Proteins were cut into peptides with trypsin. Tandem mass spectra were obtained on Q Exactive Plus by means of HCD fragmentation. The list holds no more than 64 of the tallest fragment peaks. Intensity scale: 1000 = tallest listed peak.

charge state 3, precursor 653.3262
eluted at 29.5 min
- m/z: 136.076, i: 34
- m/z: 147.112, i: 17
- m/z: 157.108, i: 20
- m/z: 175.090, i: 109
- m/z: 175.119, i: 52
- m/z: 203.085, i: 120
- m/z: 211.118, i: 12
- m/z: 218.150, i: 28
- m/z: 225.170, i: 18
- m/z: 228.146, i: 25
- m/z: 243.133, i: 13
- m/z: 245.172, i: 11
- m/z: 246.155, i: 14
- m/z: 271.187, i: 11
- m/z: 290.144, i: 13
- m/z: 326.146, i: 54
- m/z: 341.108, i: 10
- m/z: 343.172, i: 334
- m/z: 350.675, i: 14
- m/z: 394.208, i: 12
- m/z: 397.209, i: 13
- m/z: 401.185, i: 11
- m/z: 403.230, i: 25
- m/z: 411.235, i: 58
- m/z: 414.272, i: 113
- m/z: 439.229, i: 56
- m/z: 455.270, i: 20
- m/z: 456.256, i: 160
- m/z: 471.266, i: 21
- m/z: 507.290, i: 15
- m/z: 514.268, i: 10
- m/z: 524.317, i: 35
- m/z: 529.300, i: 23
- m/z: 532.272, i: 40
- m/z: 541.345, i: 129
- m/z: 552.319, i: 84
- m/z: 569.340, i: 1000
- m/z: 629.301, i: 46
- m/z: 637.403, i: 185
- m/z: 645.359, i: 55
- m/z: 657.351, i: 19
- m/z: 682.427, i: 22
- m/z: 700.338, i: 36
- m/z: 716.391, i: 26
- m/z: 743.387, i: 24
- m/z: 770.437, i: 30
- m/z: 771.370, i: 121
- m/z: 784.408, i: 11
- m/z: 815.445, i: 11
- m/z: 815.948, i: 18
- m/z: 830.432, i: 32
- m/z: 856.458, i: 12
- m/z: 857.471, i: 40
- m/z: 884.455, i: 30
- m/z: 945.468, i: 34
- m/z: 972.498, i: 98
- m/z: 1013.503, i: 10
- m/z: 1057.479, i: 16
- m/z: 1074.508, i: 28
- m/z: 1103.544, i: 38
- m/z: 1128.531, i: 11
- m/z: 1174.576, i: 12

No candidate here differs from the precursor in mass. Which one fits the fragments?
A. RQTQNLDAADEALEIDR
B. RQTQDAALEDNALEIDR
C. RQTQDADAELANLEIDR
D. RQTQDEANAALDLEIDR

B, RQTQDAALEDNALEIDR.

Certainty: 0.99
Identified fragments: b7 (771.370) | y5 (645.359) | y1 (175.119) | b5 (629.301) | y4 (532.272) | b6 (700.338) | y8 (945.468) | y7 (830.432) | b8 (884.455) | y9 (1074.508) | y6 (716.391) | y3 (403.230) | y1-H2O (157.108) | y9-NH3 (1057.479) | b6²⁺ (350.675) | y2 (290.144) | a8 (856.458) | b10 (1128.531) | b4 (514.268) | b9 (1013.503)
Probable second peptide in the scan: MAMDSLQDPVAK/2 at m/z 653.31, with y1 (147.112) | b2 (203.085) | y2 (218.150) | y4 (414.272) | y5 (529.300) | y7 (770.437) | y8 (857.471) | y9 (972.498) | y10 (1103.544) | y11 (1174.576)